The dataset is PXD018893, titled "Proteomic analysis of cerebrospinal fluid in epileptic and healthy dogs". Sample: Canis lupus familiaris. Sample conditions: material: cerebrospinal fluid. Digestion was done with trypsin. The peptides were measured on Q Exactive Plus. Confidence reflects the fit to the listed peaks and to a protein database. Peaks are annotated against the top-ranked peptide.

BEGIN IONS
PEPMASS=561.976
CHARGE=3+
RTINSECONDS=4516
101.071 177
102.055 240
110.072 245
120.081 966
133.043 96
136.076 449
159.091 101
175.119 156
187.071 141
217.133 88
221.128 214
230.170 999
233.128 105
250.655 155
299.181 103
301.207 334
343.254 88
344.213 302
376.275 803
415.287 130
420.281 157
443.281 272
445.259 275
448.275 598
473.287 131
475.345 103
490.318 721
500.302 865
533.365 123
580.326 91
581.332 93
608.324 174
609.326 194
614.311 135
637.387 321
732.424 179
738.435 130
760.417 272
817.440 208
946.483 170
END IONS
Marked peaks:
102.055 → immonium E
120.081 → immonium F
136.076 → immonium Y
187.071 → internal GE
230.170 → cleaved tag
344.213 → b1
376.275 → y1
415.287 → a2
443.281 → b2
473.287 → y2-NH3
490.318 → y2
500.302 → b3
580.326 → b4-NH3
637.387 → y3
732.424 → a5
738.435 → y4
760.417 → b5
817.440 → b6
946.483 → b7
Best match: [TMT6plex]-NVGPYGETFNK[TMT6plex] (firm, 99%)
PTMs: a TMT 6/10/11-plex tag on the N-terminus and a TMT 6/10/11-plex tag on K11; Explained intensity: 67%; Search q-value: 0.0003; From protein: Apolipoprotein A-IV (APOA4, E2RE76); Species: Canis lupus; Observed mass: 1682.906 Da; Residues the ladder does not order: P4-Y5